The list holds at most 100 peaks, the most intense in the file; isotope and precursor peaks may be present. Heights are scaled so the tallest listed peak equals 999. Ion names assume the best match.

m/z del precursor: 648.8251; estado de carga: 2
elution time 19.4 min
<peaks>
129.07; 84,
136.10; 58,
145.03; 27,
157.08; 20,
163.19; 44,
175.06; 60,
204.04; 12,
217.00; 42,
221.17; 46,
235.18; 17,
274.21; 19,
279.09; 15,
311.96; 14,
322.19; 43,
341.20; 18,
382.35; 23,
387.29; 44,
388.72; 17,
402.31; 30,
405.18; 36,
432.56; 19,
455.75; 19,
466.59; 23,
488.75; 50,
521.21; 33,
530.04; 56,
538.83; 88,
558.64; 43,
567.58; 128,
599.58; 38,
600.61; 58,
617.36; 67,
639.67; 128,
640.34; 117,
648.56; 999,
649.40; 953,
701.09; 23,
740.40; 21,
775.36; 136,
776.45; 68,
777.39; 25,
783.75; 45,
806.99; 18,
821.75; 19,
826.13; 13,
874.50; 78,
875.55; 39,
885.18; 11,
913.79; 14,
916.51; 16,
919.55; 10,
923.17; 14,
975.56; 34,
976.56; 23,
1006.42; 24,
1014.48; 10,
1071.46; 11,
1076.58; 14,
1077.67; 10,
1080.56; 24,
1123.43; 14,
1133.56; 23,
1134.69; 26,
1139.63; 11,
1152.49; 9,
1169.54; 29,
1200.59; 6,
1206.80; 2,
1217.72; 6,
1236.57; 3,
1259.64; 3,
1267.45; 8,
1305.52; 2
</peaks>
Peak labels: 175.06 y1 +R | 274.21 y2 +V | 402.31 y3 +K | 775.36 y6 +DEE | 874.50 y7 +V | 975.56 y8 +T | 488.75 y8 2+ | 1076.58 y9 +T | 538.83 y9 2+ | 1133.56 y10 +G | 567.58 y10 2+ | 221.17 b2 +YG | 322.19 b3 +T | 157.08 y1-H2O | 405.18 b4-H2O | 1006.42 b9-NH3 | 639.67 parent-H2O 2+ | 776.45 y6 M+1 | 875.55 y7 M+1 | 976.56 y8 M+1 | 1077.67 y9 M+1
Best hit: YGTTVDEEKVR
Probability: 0.99
Other candidates: none
Calculated monoisotopic mass: 1295.6357 Da | Error: -0.1 ppm | Matched intensity: 25% | Bonds covered: 8 of 10 | Protein's organism: Mus musculus | Measured neutral mass: 1295.636 Da | Order not shown by the fragments: D6-E8

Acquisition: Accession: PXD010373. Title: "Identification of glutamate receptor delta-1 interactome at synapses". This sample is of Mus musculus origin. Experimental condition: strain: Swiss; material: brain synaptic membrane fraction; time: postnatal day 15; extract: immunoprecipitation, on-bead tryptic digest. Enzyme used for proteolysis: trypsin. Acquired on Orbitrap Fusion Lumos with HCD. Expect fragment mass errors of up to 0.5 m/z.